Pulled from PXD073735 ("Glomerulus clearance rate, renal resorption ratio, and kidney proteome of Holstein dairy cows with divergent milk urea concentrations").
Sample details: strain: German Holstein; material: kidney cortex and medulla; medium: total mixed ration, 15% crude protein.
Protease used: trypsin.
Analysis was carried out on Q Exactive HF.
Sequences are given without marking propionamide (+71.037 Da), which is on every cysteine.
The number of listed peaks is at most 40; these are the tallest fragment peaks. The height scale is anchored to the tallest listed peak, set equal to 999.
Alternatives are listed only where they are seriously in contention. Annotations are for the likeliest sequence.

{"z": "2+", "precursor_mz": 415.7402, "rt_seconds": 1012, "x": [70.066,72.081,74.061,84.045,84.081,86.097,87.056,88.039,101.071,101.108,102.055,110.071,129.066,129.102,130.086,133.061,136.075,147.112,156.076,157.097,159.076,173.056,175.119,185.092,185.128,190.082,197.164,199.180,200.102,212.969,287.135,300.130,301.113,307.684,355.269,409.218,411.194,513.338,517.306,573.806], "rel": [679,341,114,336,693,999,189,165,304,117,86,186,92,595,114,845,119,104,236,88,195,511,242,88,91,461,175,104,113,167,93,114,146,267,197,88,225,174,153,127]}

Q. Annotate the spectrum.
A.
133.061  y1
190.082  y2
355.269  b3
513.338  b5
173.056  y2-NH3
300.130  y3-H2O
301.113  y3-NH3
101.108  a1
287.135  internal SAQ
84.045  imm. Q-NH3
84.081  imm. K-NH3
86.097  imm. L/I
87.056  imm. N
101.071  imm. Q

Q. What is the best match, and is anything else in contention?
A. KLLSAQGN
Confidence: 99%

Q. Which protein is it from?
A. Mitochondrial enolase superfamily member 1 (ENOSF1, Q2KIA9), residues 436 to 443.

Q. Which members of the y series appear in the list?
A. y1 and y2.

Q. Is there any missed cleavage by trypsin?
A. 1, located after K1.